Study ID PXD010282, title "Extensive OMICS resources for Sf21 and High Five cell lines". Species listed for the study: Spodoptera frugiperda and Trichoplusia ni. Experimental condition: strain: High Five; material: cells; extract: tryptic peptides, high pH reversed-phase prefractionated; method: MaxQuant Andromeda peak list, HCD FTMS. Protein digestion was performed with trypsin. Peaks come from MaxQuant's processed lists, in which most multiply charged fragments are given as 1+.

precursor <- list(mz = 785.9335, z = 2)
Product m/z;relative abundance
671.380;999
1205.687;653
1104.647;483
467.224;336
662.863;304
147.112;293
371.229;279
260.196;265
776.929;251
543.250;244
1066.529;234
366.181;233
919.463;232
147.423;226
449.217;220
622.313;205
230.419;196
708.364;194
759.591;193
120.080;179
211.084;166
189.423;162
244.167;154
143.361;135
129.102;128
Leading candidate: LDHTLQQTFVQIK, 90%
PTMs: none | Molecular formula: C71H115N19O21 | Monoisotopic mass: 1569.8515 Da | Error: +0.6 ppm | Matched intensity: 61% | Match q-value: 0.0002 | Protein: hydroxymethylbilane synthase (LOC113505143, A0A7E5WRT1) | Organism: Trichoplusia ni | Precursor neutral mass: 1569.852 Da | Order not shown by the fragments: L1-H3, L5-Q6, Q7-Q11
Peak annotations: [(120.080, "imm(F)"), (129.102, "y1-H2O"), (147.112, "y1"), (260.196, "y2"), (366.181, "b3"), (371.229, "y3-NH3"), (449.217, "b4-H2O"), (467.224, "b4"), (662.863, "y11-H2O^2"), (708.364, "b6"), (776.929, "parent-H2O^2"), (919.463, "b8-H2O"), (1066.529, "b9-H2O"), (1104.647, "y9"), (1205.687, "y10")]